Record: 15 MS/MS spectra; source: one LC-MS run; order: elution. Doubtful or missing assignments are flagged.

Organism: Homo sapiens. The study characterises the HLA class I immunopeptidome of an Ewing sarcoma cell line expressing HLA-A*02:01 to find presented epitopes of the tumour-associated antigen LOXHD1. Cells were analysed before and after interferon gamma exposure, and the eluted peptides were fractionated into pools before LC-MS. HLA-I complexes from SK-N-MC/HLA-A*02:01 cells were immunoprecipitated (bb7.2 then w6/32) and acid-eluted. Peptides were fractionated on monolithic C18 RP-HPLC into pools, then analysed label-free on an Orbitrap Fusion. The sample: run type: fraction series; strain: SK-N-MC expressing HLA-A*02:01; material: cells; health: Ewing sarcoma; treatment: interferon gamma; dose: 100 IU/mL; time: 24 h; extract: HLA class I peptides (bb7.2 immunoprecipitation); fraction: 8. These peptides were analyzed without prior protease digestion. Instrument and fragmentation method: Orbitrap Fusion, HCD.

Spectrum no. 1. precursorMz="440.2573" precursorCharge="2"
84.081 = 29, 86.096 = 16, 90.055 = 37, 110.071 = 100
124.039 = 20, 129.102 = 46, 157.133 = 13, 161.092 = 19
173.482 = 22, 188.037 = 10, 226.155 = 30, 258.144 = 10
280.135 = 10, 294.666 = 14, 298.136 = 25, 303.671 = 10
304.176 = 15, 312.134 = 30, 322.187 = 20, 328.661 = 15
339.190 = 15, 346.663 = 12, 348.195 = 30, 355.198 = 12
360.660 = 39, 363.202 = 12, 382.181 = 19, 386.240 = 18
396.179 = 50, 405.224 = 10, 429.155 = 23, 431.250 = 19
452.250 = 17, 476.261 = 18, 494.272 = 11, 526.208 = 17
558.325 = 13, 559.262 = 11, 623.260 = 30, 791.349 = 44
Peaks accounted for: 84.081 = K-NH3 immonium | 86.096 = L/I immonium | 90.055 = y1 | 110.071 = H immonium | 157.133 = a2 | 161.092 = y2 | 304.176 = b3-H2O | 322.187 = b3 | 339.190 = y7-H2O++ | 348.195 = y7++ | 386.240 = y4 | 405.224 = b4-H2O | 431.250 = p-H2O++ | 476.261 = b5-H2O | 494.272 = b5 | 558.325 = y6
Best candidate: ALHTAPKAA, probable, 95%

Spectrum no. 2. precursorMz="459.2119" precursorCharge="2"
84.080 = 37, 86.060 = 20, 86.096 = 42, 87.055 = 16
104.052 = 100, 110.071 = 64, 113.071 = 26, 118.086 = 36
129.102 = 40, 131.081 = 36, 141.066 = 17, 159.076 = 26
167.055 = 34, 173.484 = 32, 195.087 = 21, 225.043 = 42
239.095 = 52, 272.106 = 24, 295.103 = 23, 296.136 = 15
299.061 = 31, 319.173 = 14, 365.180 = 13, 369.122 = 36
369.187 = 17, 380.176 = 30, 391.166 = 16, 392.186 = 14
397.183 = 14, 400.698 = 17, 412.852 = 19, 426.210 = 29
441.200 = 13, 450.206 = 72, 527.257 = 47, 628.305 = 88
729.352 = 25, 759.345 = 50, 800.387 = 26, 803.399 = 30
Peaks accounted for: 87.055 = N immonium | 104.052 = M immonium | 110.071 = H immonium | 118.086 = y1 | 131.081 = a2 | 141.066 = b2-H2O | 159.076 = b2 | 195.087 = GH internal | 272.106 = b3-H2O | 296.136 = TGH internal | 369.187 = y3 | 380.176 = y7++ | 391.166 = b4 | 397.183 = TTGH internal | 426.210 = y4 | 450.206 = p-H2O++ | 527.257 = y5 | 628.305 = y6 | 759.345 = y7
Best candidate: GTMTTGHNV, confident, 98%

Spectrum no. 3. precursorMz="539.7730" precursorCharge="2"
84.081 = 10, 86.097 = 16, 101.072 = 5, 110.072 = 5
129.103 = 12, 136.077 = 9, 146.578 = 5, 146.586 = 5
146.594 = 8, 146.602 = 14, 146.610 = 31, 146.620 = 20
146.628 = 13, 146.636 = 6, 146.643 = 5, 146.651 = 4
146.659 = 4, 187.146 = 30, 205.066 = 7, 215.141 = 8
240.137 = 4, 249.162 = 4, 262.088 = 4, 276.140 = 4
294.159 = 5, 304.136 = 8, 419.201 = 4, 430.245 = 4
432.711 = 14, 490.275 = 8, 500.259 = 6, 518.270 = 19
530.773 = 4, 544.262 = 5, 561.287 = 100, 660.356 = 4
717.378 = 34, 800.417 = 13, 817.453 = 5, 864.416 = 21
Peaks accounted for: 86.097 = L/I immonium | 187.146 = a2 | 205.066 = M[+15.9949]G internal | 215.141 = b2 | 304.136 = M[+15.9949]GV internal | 419.201 = b4 | 432.711 = y8++ | 490.275 = a5 | 500.259 = b5-H2O | 518.270 = b5 | 530.773 = p-H2O++ | 544.262 = y5-NH3 | 561.287 = y5 | 660.356 = y6 | 717.378 = y7 | 800.417 = y8-CH4SO | 864.416 = y8
Best candidate: TLM[+15.9949]GVPGRTM, probable, 90%

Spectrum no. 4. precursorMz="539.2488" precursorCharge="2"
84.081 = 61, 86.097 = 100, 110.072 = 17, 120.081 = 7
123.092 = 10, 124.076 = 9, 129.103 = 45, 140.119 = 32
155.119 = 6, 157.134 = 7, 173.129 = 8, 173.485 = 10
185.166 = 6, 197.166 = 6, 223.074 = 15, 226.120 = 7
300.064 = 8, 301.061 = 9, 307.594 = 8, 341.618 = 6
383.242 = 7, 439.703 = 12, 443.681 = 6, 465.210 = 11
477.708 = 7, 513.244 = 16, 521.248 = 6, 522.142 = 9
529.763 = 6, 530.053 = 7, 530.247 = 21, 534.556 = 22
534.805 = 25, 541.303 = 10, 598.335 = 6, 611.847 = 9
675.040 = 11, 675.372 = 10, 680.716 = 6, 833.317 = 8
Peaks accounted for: none
Best candidate: no confident match

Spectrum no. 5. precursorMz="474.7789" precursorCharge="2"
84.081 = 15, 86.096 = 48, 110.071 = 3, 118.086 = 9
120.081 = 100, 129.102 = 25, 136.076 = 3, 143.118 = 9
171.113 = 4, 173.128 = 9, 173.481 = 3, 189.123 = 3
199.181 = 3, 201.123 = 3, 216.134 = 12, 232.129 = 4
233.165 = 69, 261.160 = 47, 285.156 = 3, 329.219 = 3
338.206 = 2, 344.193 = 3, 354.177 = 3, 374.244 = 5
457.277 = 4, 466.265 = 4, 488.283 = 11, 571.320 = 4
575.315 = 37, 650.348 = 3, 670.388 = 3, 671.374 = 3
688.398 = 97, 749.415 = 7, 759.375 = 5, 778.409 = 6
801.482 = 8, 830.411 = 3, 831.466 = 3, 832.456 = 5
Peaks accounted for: 84.081 = K-NH3 immonium | 86.096 = L/I immonium | 118.086 = y1 | 120.081 = F immonium | 173.128 = IS-CO internal | 201.123 = IS internal | 216.134 = SK internal | 232.129 = y2 | 233.165 = a2 | 261.160 = b2 | 285.156 = y3-H2O | 329.219 = ISK internal | 344.193 = SKGA internal | 374.244 = b3 | 466.265 = p-NH3++ | 488.283 = y5 | 575.315 = y6 | 670.388 = y7-H2O | 671.374 = y7-NH3 | 688.398 = y7 | 801.482 = y8 | 831.466 = b8
Best candidate: FLISKGANV, probable, 90%

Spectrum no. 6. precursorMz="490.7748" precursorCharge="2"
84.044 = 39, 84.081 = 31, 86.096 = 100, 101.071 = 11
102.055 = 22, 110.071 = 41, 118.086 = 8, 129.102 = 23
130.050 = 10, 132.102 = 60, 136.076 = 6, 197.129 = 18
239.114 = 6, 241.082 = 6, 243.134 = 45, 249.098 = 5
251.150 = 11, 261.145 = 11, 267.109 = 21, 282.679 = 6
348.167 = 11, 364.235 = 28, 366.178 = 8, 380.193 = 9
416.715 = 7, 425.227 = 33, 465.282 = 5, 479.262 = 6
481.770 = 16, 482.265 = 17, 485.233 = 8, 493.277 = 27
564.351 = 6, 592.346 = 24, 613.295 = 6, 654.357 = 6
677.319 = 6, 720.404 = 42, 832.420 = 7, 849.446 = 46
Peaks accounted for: 84.044 = E-H2O immonium | 86.096 = L/I immonium | 101.071 = Q immonium | 102.055 = E immonium | 110.071 = H immonium | 132.102 = y1 | 239.114 = HE-CO internal | 243.134 = y2-H2O | 249.098 = HE-H2O internal | 251.150 = LH internal | 261.145 = y2 | 267.109 = HE internal | 348.167 = HEV-H2O internal | 364.235 = b3 | 366.178 = HEV internal | 380.193 = LHE internal | 416.715 = b7-NH3++ | 425.227 = b7++ | 465.282 = a4 | 479.262 = LHEV internal | 481.770 = p-H2O++ | 482.265 = p-NH3++ | 493.277 = b4 | 564.351 = a5 | 592.346 = b5 | 720.404 = b6 | 832.420 = b7-NH3 | 849.446 = b7
Best candidate: LLHEVQEL, probable, 85%; alternatively none of these, unlikely, 15%

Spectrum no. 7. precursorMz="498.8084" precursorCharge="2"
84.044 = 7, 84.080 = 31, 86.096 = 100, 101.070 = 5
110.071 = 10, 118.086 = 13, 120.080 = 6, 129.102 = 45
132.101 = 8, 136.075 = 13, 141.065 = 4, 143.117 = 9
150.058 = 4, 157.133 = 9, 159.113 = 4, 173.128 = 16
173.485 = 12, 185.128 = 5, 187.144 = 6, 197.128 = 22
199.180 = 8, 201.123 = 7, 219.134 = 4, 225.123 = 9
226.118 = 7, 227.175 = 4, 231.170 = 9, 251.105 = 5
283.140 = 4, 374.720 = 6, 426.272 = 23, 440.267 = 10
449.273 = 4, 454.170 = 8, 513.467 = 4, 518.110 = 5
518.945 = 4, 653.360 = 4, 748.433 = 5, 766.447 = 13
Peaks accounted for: 84.044 = a1 | 84.080 = K-NH3 immonium | 86.096 = L/I immonium | 101.070 = Q immonium | 118.086 = y1 | 197.128 = a2 | 199.180 = LL-CO internal | 225.123 = b2 | 227.175 = LL internal | 231.170 = y2 | 374.720 = b7-H2O++ | 440.267 = b8++ | 653.360 = b6 | 748.433 = b7-H2O | 766.447 = b7
Best candidate: [-17.0265]-QLGDKKLLV, likely, 70%; alternatively none of these, unlikely, 30%

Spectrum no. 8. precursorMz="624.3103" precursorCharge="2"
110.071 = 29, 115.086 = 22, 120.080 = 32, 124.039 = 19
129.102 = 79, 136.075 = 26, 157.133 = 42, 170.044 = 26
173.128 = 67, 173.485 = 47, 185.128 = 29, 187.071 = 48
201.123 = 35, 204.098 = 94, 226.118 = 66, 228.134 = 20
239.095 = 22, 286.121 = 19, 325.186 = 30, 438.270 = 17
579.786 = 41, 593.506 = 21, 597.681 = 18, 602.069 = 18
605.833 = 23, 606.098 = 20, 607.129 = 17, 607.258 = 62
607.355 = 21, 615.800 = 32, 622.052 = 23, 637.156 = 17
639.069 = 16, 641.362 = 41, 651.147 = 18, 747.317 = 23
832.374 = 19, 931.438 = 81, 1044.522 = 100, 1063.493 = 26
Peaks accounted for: none
Best candidate: not identified

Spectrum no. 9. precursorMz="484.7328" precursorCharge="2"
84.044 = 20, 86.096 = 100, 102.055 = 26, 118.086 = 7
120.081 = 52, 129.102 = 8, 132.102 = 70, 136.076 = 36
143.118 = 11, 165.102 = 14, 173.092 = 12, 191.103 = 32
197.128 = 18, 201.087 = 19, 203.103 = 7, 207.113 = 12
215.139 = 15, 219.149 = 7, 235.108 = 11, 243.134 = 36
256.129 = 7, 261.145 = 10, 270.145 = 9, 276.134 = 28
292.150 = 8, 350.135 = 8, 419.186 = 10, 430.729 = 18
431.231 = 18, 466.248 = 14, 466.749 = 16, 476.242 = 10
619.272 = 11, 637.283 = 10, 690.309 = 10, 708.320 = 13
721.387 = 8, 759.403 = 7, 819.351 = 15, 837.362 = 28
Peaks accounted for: 84.044 = E-H2O immonium | 86.096 = L/I immonium | 102.055 = E immonium | 132.102 = y1 | 136.076 = Y immonium | 173.092 = AE-CO internal | 201.087 = AE internal | 207.113 = a2 | 235.108 = b2 | 243.134 = y2-H2O | 261.145 = y2 | 350.135 = b3 | 619.272 = b6-H2O | 637.283 = b6 | 690.309 = b7-H2O | 708.320 = b7 | 819.351 = b8-H2O | 837.362 = b8
Best candidate: YADSSIAEL, probable, 90%

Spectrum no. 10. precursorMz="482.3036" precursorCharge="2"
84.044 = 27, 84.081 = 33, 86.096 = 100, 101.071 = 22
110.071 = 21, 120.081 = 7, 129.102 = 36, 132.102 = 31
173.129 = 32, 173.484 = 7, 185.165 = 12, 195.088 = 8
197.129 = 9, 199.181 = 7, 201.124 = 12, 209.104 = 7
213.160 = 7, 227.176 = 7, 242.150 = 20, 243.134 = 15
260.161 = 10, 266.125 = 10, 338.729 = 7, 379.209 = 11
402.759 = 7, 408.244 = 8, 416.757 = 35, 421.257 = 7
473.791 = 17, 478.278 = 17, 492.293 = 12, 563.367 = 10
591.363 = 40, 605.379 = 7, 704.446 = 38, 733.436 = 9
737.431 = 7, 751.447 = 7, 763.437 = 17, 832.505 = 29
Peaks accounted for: 84.044 = Q-NH3 immonium | 86.096 = L/I immonium | 101.071 = Q immonium | 110.071 = H immonium | 132.102 = y1 | 185.165 = a2 | 195.088 = HG internal | 199.181 = LL-CO internal | 209.104 = AH internal | 213.160 = b2 | 227.176 = LL internal | 242.150 = y2-H2O | 243.134 = y2-NH3 | 260.161 = y2 | 266.125 = AHG internal | 379.209 = LAHG internal | 408.244 = b8-NH3++ | 416.757 = b8++ | 421.257 = b4 | 473.791 = p-NH3++ | 478.278 = b5 | 563.367 = a6 | 591.363 = b6 | 704.446 = b7 | 751.447 = y7 | 832.505 = b8
Best candidate: VLAHGLLQL, probable, 95%

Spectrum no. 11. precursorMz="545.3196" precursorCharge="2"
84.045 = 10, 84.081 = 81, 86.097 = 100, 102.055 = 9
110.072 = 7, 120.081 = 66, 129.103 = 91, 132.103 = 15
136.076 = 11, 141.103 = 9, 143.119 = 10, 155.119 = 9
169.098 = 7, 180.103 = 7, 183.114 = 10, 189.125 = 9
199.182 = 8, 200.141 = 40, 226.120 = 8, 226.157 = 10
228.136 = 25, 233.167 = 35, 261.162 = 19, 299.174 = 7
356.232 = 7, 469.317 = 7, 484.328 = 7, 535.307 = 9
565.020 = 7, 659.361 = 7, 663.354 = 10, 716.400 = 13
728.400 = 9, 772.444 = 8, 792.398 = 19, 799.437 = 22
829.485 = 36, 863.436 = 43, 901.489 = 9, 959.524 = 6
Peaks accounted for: 84.081 = K-NH3 immonium | 86.097 = L/I immonium | 120.081 = F immonium | 132.103 = y1 | 233.167 = a2 | 261.162 = b2 | 356.232 = b3-H2O | 469.317 = y4-H2O | 716.400 = b6 | 829.485 = y7
Best candidate: FILNDLNKI, possible, 50%; alternatively none of these, possible, 50%

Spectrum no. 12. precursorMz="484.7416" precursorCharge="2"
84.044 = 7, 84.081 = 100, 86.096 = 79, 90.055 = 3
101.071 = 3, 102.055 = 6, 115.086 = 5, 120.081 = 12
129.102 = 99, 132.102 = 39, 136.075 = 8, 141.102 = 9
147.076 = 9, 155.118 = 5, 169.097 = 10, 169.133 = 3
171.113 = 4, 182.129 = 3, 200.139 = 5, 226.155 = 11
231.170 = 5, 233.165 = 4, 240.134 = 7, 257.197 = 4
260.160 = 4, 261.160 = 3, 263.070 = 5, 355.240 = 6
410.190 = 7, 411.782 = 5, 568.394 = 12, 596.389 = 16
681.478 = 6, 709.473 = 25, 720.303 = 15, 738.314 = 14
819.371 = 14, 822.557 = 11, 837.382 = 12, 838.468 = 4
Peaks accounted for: 86.096 = L/I immonium | 120.081 = F immonium | 132.102 = y1 | 231.170 = y2 | 233.165 = a2 | 261.160 = b2 | 720.303 = b7-H2O | 738.314 = b7 | 819.371 = b8-H2O | 837.382 = b8
Best candidate: FLM[+15.9949]DAGSVL, likely, 75%; alternatively none of these, unlikely, 25%

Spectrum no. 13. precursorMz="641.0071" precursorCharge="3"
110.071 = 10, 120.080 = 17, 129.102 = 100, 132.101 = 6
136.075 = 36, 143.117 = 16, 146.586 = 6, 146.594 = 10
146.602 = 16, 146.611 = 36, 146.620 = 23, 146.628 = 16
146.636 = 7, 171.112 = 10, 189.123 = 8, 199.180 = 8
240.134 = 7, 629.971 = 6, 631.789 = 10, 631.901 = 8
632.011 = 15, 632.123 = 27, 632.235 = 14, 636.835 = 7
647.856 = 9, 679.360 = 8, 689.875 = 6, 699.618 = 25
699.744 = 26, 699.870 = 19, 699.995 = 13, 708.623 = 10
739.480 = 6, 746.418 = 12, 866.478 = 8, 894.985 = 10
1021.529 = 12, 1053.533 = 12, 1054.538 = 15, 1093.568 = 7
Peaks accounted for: none
Best candidate: not identified

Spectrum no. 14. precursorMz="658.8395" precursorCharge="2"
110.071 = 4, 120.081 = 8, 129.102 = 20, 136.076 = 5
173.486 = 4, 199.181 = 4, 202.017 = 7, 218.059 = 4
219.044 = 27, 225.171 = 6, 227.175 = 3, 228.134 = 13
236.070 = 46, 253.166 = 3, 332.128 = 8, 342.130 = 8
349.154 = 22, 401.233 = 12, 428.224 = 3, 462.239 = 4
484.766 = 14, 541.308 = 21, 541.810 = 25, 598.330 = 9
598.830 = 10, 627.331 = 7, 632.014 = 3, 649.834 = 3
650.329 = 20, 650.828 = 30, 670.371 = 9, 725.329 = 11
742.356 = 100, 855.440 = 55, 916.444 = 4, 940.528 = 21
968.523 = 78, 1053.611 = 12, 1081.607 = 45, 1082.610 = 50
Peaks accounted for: 199.181 = II-CO internal | 218.059 = y2-H2O | 219.044 = y2-NH3 | 227.175 = II internal | 228.134 = IN internal | 236.070 = y2 | 253.166 = b2-NH3 | 332.128 = y3-NH3 | 342.130 = PED internal | 349.154 = y3 | 401.233 = b3 | 428.224 = b7++ | 462.239 = y4 | 484.766 = b8++ | 541.308 = b9++ | 541.810 = b9++ 13C | 598.330 = b10++ | 598.830 = b10++ 13C | 627.331 = b5 | 649.834 = p-H2O++ | 650.329 = p-NH3++ | 650.828 = p-NH3++ 13C | 725.329 = b6-NH3 | 742.356 = b6 | 855.440 = b7 | 916.444 = y8 | 940.528 = a8 | 968.523 = b8 | 1053.611 = a9 | 1081.607 = b9 | 1082.610 = b9 13C
Best candidate: RIMPEDIIINC, confident, 99%

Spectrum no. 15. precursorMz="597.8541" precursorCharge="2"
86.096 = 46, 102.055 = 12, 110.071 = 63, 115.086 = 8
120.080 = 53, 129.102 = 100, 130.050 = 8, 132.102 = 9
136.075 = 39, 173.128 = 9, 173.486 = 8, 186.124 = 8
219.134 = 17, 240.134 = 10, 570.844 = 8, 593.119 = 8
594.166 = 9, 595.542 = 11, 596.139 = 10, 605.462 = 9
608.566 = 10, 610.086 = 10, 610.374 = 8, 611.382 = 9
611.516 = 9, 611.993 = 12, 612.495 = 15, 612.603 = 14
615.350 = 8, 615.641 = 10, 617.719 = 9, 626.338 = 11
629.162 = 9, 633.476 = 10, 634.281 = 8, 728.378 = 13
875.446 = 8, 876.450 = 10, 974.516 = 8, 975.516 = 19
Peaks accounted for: none
Best candidate: no reliable match